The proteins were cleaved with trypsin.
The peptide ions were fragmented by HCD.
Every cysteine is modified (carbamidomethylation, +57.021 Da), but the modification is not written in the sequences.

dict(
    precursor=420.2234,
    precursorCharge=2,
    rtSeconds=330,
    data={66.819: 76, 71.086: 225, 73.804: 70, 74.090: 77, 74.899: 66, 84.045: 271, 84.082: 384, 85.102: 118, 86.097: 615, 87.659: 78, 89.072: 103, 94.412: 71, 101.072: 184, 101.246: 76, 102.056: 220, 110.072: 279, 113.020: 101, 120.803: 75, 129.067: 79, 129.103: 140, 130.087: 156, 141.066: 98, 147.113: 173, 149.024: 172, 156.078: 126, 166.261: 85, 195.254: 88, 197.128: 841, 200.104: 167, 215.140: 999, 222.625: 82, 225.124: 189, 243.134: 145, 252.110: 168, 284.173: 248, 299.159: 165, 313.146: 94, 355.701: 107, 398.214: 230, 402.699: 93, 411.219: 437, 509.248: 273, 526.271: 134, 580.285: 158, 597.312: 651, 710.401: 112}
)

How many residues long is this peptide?
Its length is 7 residues.

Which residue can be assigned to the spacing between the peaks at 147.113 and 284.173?
A gap of 137.060 fits histidine (H), residue mass 137.059.

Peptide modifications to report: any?
No, none to report.

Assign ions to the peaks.
| m/z | ion |
|---|---|
| 147.113 | y1 |
| 284.173 | y2 |
| 398.214 | y3 |
| 526.271 | y4 |
| 597.312 | y5 |
| 299.159 | y5(2+) |
| 710.401 | y6 |
| 355.701 | y6(2+) |
| 243.134 | b2 |
| 129.103 | y1-H2O |
| 130.087 | y1-NH3 |
| 509.248 | y4-NH3 |
| 580.285 | y5-NH3 |
| 225.124 | b2-H2O |
| 102.056 | a1 |
| 215.140 | a2 |
| 411.219 | p-H2O(2+) |
| 200.104 | int(AQ) |
| 252.110 | int(NH) |
| 84.045 | imm. E-H2O |
| 84.082 | imm. K-NH3 |
| 86.097 | imm. L/I |
| 101.072 | imm. Q |
| 110.072 | imm. H |

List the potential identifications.
#1 ELAQNHK, probability 0.99

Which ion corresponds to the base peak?
Identity of m/z 215.140: a2 - the first 2 residues (EL), charge 1+, minus CO.

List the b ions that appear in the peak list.
b2.